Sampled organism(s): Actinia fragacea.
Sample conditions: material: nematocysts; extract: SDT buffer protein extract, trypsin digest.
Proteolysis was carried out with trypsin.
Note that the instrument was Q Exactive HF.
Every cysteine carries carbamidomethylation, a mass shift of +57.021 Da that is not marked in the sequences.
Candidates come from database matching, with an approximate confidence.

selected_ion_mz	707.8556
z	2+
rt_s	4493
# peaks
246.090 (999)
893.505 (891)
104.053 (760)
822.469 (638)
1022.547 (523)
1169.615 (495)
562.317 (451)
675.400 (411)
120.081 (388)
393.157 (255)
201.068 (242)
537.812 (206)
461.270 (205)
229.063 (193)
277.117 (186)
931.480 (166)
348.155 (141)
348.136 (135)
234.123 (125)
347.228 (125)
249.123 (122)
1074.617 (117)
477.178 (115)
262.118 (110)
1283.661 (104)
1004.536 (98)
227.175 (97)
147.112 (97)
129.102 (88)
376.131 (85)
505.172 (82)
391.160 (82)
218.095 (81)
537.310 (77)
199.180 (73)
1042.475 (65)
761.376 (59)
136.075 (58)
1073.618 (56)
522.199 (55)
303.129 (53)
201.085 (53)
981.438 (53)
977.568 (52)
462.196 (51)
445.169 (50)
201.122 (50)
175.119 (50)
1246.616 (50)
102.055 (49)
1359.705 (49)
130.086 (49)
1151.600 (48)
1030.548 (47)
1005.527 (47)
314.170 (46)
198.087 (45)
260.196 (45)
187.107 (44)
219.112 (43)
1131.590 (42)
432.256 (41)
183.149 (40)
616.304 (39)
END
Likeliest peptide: MNFEAFLTNSLK (confidence 0.99)
Modifications: none
Formula: C64H99N15O19S
Calculated mass: 1413.6962 Da
Matched intensity: 80%
Bonds covered: 11 of 11
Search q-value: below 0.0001
Protein: Aminopeptidase (LOC116295370, A0A6P8I2F1)
Precursor neutral mass: 1413.697 Da
Stretches of unproven order: none
Annotated peaks: 147.112 y(1), 260.196 y(2), 347.228 y(3), 461.270 y(4), 562.317 y(5), 675.400 y(6), 822.469 y(7), 893.505 y(8), 1022.547 y(9), 1169.615 y(10), 1283.661 y(11), 246.090 b(2), 393.157 b(3), 522.199 b(4), 129.102 y(1)-H2O, 130.086 y(1)-NH3, 1004.536 y(9)-H2O, 1005.527 y(9)-NH3, 1151.600 y(10)-H2O, 229.063 b(2)-NH3, 376.131 b(3)-NH3, 505.172 b(4)-NH3, 218.095 a(2), 201.085 EA internal, 201.122 SL internal, 219.112 AF internal, 234.123 NF-CO internal, 249.123 FE-CO internal, 262.118 NF internal, 277.117 FE internal, 303.129 TNS internal, 348.155 FEA internal, 391.160 NFE internal, 462.196 NFEA internal, 102.055 E immonium, 104.053 M immonium, 120.081 F immonium